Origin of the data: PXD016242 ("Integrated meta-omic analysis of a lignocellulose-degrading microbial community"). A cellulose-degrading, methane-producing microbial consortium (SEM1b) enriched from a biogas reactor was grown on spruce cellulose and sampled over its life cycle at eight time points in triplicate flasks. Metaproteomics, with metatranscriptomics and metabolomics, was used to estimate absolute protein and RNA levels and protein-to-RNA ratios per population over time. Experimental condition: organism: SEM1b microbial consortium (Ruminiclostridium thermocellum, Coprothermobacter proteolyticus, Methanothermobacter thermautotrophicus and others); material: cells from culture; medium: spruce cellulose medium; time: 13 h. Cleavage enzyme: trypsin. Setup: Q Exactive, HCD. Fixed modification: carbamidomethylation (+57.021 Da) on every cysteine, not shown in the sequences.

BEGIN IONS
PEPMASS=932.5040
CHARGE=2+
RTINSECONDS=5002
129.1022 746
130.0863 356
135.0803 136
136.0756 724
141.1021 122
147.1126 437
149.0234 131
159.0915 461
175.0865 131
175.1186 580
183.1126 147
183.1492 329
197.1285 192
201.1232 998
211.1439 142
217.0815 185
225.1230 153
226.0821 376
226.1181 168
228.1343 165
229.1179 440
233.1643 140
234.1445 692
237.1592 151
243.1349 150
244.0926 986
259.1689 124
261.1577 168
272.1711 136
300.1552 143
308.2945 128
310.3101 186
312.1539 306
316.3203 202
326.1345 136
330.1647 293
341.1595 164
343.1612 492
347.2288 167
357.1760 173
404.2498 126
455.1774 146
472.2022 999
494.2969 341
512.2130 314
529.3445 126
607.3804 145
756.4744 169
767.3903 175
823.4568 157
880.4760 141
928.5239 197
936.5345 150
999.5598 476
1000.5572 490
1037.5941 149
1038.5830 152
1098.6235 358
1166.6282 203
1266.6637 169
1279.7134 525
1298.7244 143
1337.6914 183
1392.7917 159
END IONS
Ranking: {"DLNEILETISEIFLSK": "99%"}
Modifications: none
Monoisotopic mass: 1862.9877 Da
Mass error: +3.1 ppm
Explained intensity: 45%
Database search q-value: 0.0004
Protein match: TldD/PmbA family (COPRO5265_1275, B5Y9Y1)
Neutral mass: 1862.993 Da
Residues the ladder does not order: D1-L2, S10-E11
Explained peaks: y(1)-H2O = 129.1022 | y(1)-NH3 = 130.0863 | y(1) = 147.1126 | a(2) = 201.1232 | b(2) = 229.1179 | y(2) = 234.1445 | internal-ISE-H2O = 312.1539 | b(3)-NH3 = 326.1345 | internal-ISE = 330.1647 | b(3) = 343.1612 | y(3) = 347.2288 | internal-LNE = 357.1760 | b(4)-NH3 = 455.1774 | b(4) = 472.2022 | y(4) = 494.2969 | y(5) = 607.3804 | y(7) = 823.4568 | y(8) = 936.5345 | y(9) = 1037.5941 | y(10) = 1166.6282 | y(11) = 1279.7134 | y(12) = 1392.7917